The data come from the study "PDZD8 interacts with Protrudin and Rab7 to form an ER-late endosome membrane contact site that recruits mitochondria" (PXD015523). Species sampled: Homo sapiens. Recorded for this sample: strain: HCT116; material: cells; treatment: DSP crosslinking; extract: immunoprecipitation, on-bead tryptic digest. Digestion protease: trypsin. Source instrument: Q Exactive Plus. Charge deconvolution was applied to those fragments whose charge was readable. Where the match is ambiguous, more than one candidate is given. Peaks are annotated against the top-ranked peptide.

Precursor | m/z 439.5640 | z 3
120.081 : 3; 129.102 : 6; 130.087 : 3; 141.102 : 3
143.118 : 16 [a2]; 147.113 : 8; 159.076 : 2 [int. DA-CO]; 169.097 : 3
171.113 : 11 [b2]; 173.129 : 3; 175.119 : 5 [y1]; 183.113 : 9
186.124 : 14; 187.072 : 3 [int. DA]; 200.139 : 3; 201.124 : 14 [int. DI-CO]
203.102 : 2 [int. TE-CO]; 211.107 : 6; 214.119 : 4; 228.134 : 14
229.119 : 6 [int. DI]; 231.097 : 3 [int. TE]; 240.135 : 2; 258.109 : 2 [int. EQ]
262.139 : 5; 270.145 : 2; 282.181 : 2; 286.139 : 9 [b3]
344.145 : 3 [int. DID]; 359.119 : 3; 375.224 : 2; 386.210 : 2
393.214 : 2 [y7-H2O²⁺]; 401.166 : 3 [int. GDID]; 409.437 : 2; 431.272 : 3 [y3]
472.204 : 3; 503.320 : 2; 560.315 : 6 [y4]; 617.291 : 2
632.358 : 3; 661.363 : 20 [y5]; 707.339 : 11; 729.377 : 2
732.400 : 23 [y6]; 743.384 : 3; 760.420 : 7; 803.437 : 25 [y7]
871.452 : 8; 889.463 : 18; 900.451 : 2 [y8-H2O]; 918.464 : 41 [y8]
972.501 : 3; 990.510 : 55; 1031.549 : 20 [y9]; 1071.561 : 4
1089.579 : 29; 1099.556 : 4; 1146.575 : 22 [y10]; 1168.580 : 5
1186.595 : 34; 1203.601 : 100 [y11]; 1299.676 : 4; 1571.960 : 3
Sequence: LGDIDAATEQKR - 99%
Elemental formula: C54H93N17O21; Theoretical neutral mass: 1315.6732 Da; Mass error: -2.3 ppm; Share of listed intensity explained: 54%; Residues the ladder does not order: Q10-K11